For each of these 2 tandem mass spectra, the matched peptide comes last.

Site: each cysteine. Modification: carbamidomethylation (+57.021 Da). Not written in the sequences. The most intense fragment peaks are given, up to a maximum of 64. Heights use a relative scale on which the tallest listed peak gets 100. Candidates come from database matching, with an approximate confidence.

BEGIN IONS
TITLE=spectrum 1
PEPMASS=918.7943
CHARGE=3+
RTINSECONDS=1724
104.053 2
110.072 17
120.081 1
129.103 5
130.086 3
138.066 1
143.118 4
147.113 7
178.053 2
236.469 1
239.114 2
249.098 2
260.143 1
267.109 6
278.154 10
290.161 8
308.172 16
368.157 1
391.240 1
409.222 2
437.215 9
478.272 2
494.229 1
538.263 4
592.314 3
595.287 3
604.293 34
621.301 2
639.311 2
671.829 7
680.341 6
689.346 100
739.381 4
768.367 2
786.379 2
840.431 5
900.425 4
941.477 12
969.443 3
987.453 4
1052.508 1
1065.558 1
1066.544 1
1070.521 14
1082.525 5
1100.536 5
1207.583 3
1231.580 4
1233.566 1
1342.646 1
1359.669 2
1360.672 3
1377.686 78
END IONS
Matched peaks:
147.11 y_1 +K
278.15 y_2 +M
391.24 y_3 +I
478.27 y_4 +S
592.31 y_5 +N
739.38 y_6 +F
840.43 y_7 +T
941.48 y_8 +T
1070.52 y_9 +E
1207.58 y_10 +H
604.29 y_10^2
689.35 y_12^2 +GI
129.10 y_1-H2O
130.09 y_1-NH3
260.14 y_2-H2O
1052.51 y_9-H2O
595.29 y_10-H2O^2
680.34 y_12-H2O^2
1360.67 b_13-NH3
239.11 int HE-CO
249.10 int HE-H2O
267.11 int HE
308.17 int GIH
368.16 int HET
437.22 int GIHE
104.05 immonium M
110.07 immonium H
120.08 immonium F
Shortlist: {"AIFQPSFLGIESSGIHETTFNSIMK": 0.90}
Molecular formula: C125H192N30O38S; Residues whose order the peaks leave open: A1-S13, G14-I15

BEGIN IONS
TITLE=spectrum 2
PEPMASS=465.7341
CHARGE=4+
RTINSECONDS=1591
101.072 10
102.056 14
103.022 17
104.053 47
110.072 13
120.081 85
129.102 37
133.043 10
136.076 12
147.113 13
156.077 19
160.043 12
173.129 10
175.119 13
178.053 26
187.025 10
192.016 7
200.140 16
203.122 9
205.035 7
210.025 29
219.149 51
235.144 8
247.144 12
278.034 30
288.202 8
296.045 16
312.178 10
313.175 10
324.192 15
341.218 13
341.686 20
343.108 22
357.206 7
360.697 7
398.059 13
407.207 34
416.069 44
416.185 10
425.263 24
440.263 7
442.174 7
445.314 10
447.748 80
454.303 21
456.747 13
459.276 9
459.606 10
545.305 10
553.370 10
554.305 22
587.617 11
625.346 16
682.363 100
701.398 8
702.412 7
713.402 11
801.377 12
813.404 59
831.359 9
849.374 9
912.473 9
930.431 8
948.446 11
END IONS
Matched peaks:
156.08 y_1 +H
312.18 y_2 +R
425.26 y_3 +I
554.31 y_4 +E
625.35 y_5 +A
313.18 y_5^2
682.36 y_6 +G
341.69 y_6^2
813.40 y_7 +M
407.21 y_7^2
912.47 y_8 +V
587.62 y_16^3
247.14 b_2 +VF
948.45 b_9
930.43 b_9-H2O
219.15 a_2
102.06 immonium E
104.05 immonium M
110.07 immonium H
120.08 immonium F
Shortlist: {"VFDKEGNGTVMGAEIRH": 0.98}
Molecular formula: C79H126N24O26S; Residues whose order the peaks leave open: D3-T9

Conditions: Source species: Homo sapiens. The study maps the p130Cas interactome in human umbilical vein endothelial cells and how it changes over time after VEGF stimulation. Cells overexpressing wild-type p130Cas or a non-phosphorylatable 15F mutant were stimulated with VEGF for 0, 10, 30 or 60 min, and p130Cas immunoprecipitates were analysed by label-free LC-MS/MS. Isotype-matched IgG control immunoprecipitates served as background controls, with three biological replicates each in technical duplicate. Sample details: strain: HUVEC; material: endothelial cell lysate immunoprecipitate; treatment: untreated; time: 0 min; method: nanoLC-MS/MS Q Exactive, label-free DDA. Fragmentation = HCD.